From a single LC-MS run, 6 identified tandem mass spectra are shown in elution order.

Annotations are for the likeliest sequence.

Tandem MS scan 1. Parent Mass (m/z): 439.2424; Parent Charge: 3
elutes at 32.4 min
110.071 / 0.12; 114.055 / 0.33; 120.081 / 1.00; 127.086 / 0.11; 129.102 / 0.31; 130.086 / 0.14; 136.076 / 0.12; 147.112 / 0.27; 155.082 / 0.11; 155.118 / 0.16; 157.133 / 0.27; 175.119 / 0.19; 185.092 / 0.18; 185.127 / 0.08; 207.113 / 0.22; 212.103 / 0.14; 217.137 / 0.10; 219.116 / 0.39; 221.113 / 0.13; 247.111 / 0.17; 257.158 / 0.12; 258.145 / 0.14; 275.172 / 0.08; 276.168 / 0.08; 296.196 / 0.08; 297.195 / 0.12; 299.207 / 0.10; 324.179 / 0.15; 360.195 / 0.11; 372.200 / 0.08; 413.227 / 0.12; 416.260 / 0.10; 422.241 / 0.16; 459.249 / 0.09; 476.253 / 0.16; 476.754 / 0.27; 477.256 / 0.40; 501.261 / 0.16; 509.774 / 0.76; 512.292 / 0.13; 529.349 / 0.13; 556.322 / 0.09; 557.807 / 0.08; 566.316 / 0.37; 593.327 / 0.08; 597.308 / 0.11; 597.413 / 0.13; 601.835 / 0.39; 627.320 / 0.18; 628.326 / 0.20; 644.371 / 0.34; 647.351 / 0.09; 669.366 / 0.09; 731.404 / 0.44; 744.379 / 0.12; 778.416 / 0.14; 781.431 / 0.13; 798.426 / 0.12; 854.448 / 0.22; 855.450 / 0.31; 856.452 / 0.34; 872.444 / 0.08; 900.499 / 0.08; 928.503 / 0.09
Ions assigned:
| m/z | ion |
|---|---|
| 147.112 | y1 |
| 275.172 | y2 |
| 422.241 | y3 |
| 647.351 | y5 |
| 324.179 | y5++ |
| 459.249 | y7++ |
| 509.774 | y8++ |
| 566.316 | y9++ |
| 601.835 | y10++ |
| 114.055 | b1 |
| 185.092 | b2 |
| 669.366 | b6 |
| 129.102 | y1-H2O |
| 130.086 | y1-NH3 |
| 258.145 | y2-NH3 |
| 501.261 | y8-NH3++ |
| 557.807 | y9-NH3++ |
| 593.327 | y10-NH3++ |
| 372.200 | int TRN |
| 120.081 | imm(F) |
Ranking:
  (+42.01)-AALTRNPQFQK: confident
Calculated monoisotopic mass: 1314.7044 Da | Explained intensity: 40% | Residues whose order the peaks leave open: R5-N6, P7-Q8

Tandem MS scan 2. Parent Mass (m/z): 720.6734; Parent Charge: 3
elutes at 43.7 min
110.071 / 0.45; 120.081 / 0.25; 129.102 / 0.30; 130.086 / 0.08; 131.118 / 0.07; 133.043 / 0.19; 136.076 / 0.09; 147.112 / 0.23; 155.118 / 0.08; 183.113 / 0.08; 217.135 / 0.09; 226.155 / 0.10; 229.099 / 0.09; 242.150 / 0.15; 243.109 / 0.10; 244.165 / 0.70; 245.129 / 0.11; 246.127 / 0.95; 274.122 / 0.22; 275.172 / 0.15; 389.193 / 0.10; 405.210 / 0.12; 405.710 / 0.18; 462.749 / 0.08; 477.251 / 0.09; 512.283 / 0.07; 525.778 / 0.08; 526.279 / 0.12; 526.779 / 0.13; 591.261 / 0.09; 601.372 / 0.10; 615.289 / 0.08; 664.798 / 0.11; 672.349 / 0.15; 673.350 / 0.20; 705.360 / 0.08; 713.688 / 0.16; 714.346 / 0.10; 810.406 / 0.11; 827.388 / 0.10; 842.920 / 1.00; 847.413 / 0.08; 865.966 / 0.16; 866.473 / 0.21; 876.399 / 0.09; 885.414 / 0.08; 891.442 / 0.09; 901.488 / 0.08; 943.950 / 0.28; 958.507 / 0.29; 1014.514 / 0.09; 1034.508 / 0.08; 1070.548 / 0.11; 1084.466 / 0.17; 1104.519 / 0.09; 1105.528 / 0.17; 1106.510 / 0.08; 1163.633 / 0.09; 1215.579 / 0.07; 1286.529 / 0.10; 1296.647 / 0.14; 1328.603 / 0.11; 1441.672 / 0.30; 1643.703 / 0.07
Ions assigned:
| m/z | ion |
|---|---|
| 147.112 | y1 |
| 244.165 | y2 |
| 601.372 | y5 |
| 1070.548 | y10 |
| 1296.647 | y12 |
| 842.920 | y16++ |
| 943.950 | y18++ |
| 274.122 | b2 |
| 129.102 | y1-H2O |
| 130.086 | y1-NH3 |
| 226.155 | y2-H2O |
| 526.779 | y10-H2O++ |
| 133.043 | a1 |
| 246.127 | a2 |
| 217.135 | int PF-CO |
| 245.129 | int PF |
| 389.193 | int PGPH |
| 615.289 | int PGPHPE |
| 110.071 | imm(H) |
| 120.081 | imm(F) |
Ranking:
  C(+57.02)LSDPGPHPEPGEGEPFIPK: probable
Calculated monoisotopic mass: 2158.9994 Da | Explained intensity: 52% | Protein: Sodium/hydrogen exchanger 1 (Slc9a1, Q61165) | Residues whose order the peaks leave open: C1-L2, S3-D4, P5-H8, P9-E10, P11-E15, P16-I18

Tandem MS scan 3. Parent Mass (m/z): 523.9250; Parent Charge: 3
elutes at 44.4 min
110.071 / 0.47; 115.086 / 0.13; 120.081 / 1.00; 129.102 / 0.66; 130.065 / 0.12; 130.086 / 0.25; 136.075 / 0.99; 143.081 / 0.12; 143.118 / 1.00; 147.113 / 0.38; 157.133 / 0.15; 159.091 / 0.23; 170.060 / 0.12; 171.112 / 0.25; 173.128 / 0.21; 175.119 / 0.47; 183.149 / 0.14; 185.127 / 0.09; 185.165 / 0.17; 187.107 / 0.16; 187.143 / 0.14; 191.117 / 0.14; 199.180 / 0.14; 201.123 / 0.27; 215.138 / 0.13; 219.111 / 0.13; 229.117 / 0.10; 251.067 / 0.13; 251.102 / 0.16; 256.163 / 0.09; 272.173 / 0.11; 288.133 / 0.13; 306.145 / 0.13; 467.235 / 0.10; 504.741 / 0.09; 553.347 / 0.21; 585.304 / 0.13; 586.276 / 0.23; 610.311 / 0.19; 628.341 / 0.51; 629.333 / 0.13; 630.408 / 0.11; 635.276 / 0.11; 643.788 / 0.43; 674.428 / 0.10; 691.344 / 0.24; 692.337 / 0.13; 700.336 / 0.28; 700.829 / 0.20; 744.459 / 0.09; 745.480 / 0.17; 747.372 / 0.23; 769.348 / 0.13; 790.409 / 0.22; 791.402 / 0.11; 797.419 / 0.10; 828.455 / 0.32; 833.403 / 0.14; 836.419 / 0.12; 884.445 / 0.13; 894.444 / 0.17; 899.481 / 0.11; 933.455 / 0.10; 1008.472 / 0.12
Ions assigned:
| m/z | ion |
|---|---|
| 147.113 | y1 |
| 610.311 | y4 |
| 747.372 | y5 |
| 894.444 | y6 |
| 1008.472 | y7 |
| 504.741 | y7++ |
| 586.276 | y8++ |
| 643.788 | y9++ |
| 700.336 | y10++ |
| 171.112 | b2 |
| 129.102 | y1-H2O |
| 130.086 | y1-NH3 |
| 635.276 | y9-NH3++ |
| 143.118 | a2 |
| 201.123 | int ID-CO |
| 229.117 | int ID |
| 110.071 | imm(H) |
| 120.081 | imm(F) |
| 136.075 | imm(Y) |
Ranking:
  GLIDYNFHC(+57.02)FRK: confident
Calculated monoisotopic mass: 1568.7558 Da | Explained intensity: 50% | Residues whose order the peaks leave open: G1-L2, C9-R11

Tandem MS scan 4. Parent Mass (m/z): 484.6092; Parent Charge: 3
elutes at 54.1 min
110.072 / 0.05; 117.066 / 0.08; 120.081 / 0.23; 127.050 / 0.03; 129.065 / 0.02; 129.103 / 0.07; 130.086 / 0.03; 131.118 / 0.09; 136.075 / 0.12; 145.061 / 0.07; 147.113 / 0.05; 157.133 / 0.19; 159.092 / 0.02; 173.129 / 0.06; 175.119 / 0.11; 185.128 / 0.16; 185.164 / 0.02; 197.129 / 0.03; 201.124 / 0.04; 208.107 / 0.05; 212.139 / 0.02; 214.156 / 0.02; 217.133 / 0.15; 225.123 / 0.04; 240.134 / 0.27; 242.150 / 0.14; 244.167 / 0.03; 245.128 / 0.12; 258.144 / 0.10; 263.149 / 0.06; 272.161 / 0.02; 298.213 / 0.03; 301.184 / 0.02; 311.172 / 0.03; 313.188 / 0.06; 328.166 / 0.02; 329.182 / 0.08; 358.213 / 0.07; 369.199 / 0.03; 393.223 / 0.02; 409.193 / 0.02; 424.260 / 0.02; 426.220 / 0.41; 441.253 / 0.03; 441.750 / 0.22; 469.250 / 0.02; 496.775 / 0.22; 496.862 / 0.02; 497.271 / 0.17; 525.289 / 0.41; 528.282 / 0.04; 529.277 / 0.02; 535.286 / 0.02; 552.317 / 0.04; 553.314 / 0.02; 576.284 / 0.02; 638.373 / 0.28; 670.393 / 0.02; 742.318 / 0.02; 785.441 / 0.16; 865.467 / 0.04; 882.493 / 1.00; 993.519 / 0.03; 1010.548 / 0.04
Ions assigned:
| m/z | ion |
|---|---|
| 175.119 | y1 |
| 369.199 | y3 |
| 426.220 | y4 |
| 525.289 | y5 |
| 263.149 | y5++ |
| 638.373 | y6 |
| 785.441 | y7 |
| 393.223 | y7++ |
| 882.493 | y8 |
| 441.750 | y8++ |
| 1010.548 | y9 |
| 145.061 | b2 |
| 258.144 | b3 |
| 329.182 | b4 |
| 409.193 | y4-NH3 |
| 865.467 | y8-NH3 |
| 993.519 | y9-NH3 |
| 497.271 | y9-NH3++ |
| 127.050 | b2-H2O |
| 240.134 | b3-H2O |
| 311.172 | b4-H2O |
| 424.260 | b5-H2O |
| 552.317 | b6-H2O |
| 117.066 | a2 |
| 301.184 | a4 |
| 157.133 | int LA-CO |
| 173.129 | int SL-CO |
| 185.128 | int LA |
| 201.124 | int SL |
| 214.156 | int LQ-CO |
| 217.133 | int PF-CO |
| 242.150 | int LQ |
| 245.128 | int PF |
| 272.161 | int SLA |
| 298.213 | int LAL |
| 313.188 | int ALQ |
| 358.213 | int PFL |
| 110.072 | imm(H) |
| 120.081 | imm(F) |
Ranking:
  GSLALQPFLVGGHR: confident
Calculated monoisotopic mass: 1450.8045 Da | Explained intensity: 83% | Protein: Leucine-rich repeat LGI family member 3 (Lgi3, Q8K406) | Residues whose order the peaks leave open: G1-S2, G12-H13

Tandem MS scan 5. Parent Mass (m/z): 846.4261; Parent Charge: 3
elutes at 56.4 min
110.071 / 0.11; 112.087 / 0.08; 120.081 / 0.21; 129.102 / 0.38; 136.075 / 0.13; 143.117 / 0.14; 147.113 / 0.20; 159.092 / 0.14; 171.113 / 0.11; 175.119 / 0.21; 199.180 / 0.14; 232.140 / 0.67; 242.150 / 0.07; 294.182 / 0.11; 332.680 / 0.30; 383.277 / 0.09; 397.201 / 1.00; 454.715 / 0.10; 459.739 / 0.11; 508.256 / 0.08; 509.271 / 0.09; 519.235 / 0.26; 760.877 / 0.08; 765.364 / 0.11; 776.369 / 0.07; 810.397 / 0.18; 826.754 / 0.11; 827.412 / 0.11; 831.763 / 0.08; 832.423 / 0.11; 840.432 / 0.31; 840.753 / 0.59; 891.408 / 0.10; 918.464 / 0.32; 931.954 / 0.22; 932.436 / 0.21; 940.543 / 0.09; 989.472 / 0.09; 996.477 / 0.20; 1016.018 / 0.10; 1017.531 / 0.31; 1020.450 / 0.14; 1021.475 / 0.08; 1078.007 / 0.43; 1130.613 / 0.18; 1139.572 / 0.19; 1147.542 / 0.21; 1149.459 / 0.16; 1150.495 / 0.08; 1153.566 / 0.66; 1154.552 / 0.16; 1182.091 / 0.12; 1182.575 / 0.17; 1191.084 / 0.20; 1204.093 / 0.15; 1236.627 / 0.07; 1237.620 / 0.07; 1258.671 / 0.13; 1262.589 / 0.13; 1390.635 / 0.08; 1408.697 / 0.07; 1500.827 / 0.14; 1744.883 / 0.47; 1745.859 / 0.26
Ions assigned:
| m/z | ion |
|---|---|
| 175.119 | y1 |
| 232.140 | y2 |
| 508.256 | y4 |
| 332.680 | y5++ |
| 397.201 | y6++ |
| 454.715 | y7++ |
| 519.235 | y8++ |
| 760.877 | y12++ |
| 810.397 | y13++ |
| 931.954 | y15++ |
| 996.477 | y16++ |
| 1078.007 | y17++ |
| 383.277 | b3 |
| 918.464 | b7 |
| 459.739 | b7++ |
| 1017.531 | b8 |
| 509.271 | b8++ |
| 1130.613 | b9 |
| 1258.671 | b10 |
| 1500.827 | b12 |
| 1744.883 | b14 |
| 1153.566 | b18++ |
| 1182.091 | b19++ |
| 776.369 | y6-NH3 |
| 891.408 | y7-NH3 |
| 1020.450 | y8-NH3 |
| 1149.459 | y9-NH3 |
| 1262.589 | y10-NH3 |
| 1390.635 | y11-NH3 |
| 1147.542 | y18-NH3++ |
| 1204.093 | y19-NH3++ |
| 199.180 | a2 |
| 840.432 | precursor-H2O+++ |
| 840.753 | precursor-NH3+++ |
| 242.150 | int LQ |
| 112.087 | imm(R-NH3) |
| 120.081 | imm(F) |
| 136.075 | imm(Y) |
Ranking:
  ILRYENEVLQLEEDERFEGR: confident
Calculated monoisotopic mass: 2536.2558 Da | Explained intensity: 72% | Residues whose order the peaks leave open: I1-R3, N6-E7, L11-E12, F17-E18

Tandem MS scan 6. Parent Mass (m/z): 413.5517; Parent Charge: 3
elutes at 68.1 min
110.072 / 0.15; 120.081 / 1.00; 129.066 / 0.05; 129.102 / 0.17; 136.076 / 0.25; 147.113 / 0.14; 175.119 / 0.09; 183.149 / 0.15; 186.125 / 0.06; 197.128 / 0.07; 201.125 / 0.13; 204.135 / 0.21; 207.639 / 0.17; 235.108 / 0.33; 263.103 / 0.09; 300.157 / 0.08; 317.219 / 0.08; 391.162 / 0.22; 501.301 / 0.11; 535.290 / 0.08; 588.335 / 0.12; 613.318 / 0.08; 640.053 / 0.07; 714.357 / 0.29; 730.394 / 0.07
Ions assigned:
| m/z | ion |
|---|---|
| 147.113 | y1 |
| 204.135 | y2 |
| 317.219 | y3 |
| 207.639 | y4++ |
| 501.301 | y5 |
| 588.335 | y6 |
| 263.103 | b2 |
| 391.162 | b3 |
| 129.102 | y1-H2O |
| 186.125 | y2-H2O |
| 235.108 | a2 |
| 120.081 | imm(F) |
Ranking:
  DFQLFSSPLGK: confident
Calculated monoisotopic mass: 1237.6343 Da | Explained intensity: 64% | Protein: Serotransferrin (Tf, Q921I1) | Residues whose order the peaks leave open: D1-F2, L4-F5

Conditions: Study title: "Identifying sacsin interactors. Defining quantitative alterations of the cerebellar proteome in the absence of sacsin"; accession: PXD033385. Organisms in this study: Homo sapiens and Mus musculus. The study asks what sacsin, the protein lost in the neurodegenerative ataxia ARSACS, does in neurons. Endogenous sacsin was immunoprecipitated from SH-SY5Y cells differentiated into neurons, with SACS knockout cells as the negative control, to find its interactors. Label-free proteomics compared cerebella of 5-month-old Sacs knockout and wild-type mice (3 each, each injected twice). Mouse cerebellum lysed in 8 M urea, in-solution trypsin digestion, label-free nLC-ESI-MS/MS on Orbitrap Exploris 480; sacsin immunoprecipitation eluates from differentiated SH-SY5Y cells analysed on Q Exactive HF. Experimental condition: strain: C57BL/6; material: cerebellum; genotype: Sacs knockout; extract: whole tissue lysate (8 M urea); method: Orbitrap Exploris 480. Cleavage enzyme: trypsin. Acquired with HCD fragmentation.